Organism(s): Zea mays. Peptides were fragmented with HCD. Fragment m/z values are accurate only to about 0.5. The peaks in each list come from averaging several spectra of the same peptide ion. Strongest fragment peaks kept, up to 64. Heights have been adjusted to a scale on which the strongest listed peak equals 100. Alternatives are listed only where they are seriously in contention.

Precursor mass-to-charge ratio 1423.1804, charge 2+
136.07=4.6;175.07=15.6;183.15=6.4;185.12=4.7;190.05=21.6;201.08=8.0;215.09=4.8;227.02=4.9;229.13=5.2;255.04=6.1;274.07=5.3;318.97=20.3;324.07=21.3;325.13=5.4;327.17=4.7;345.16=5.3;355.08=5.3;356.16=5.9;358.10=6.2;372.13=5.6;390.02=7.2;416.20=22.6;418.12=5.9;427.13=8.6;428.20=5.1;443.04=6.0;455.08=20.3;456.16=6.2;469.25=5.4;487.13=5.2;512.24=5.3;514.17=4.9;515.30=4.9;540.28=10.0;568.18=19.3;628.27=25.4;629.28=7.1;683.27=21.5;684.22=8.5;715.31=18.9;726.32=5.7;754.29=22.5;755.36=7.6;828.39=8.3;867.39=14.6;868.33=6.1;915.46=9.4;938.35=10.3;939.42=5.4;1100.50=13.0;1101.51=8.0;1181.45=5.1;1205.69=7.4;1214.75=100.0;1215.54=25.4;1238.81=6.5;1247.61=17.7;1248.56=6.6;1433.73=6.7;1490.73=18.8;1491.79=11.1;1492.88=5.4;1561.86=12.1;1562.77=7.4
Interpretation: (+42.01)-M(+15.99)EVPPEMLDALAGWFGQSLSPDAAVR
Chance of being right: 99%
Mods: acetylation on the N-terminus and oxidation on M1; Calculated monoisotopic mass: 2844.3463 Da; Backbone bonds with an ion: 15 of 25; Residues the ladder does not order: P4-L11, F15-Q17, P21-D22
Fragment annotation:
136.07=4.6 [unassigned];175.07=15.6 [y1+];183.15=6.4 [unassigned];185.12=4.7 [unassigned];190.05=21.6 [b1+];201.08=8.0 [unassigned];215.09=4.8 [unassigned];227.02=4.9 [unassigned];229.13=5.2 [unassigned];255.04=6.1 [unassigned];274.07=5.3 [y2+];318.97=20.3 [b2+];324.07=21.3 [unassigned];325.13=5.4 [unassigned];327.17=4.7 [y3-H2O+];345.16=5.3 [y3+];355.08=5.3 [unassigned];356.16=5.9 [unassigned];358.10=6.2 [unassigned];372.13=5.6 [unassigned];390.02=7.2 [a3+];416.20=22.6 [y4+];418.12=5.9 [b3+];427.13=8.6 [unassigned];428.20=5.1 [unassigned];443.04=6.0 [unassigned];455.08=20.3 [unassigned];456.16=6.2 [unassigned];469.25=5.4 [unassigned];487.13=5.2 [a4+];512.24=5.3 [unassigned];514.17=4.9 [y5-NH3+];515.30=4.9 [unassigned];540.28=10.0 [unassigned];568.18=19.3 [unassigned];628.27=25.4 [y6+];629.28=7.1 [y6+ M+1];683.27=21.5 [unassigned];684.22=8.5 [unassigned];715.31=18.9 [y7+];726.32=5.7 [unassigned];754.29=22.5 [unassigned];755.36=7.6 [unassigned];828.39=8.3 [y8+];867.39=14.6 [unassigned];868.33=6.1 [unassigned];915.46=9.4 [y9+];938.35=10.3 [unassigned];939.42=5.4 [unassigned];1100.50=13.0 [y11+ or b9+];1101.51=8.0 [unassigned];1181.45=5.1 [unassigned];1205.69=7.4 [y23-H2O++];1214.75=100.0 [y23++];1215.54=25.4 [unassigned];1238.81=6.5 [unassigned];1247.61=17.7 [y12+];1248.56=6.6 [y12+ M+1];1433.73=6.7 [y13+];1490.73=18.8 [y14+];1491.79=11.1 [y14+ M+1];1492.88=5.4 [unassigned];1561.86=12.1 [y15+];1562.77=7.4 [y15+ M+1]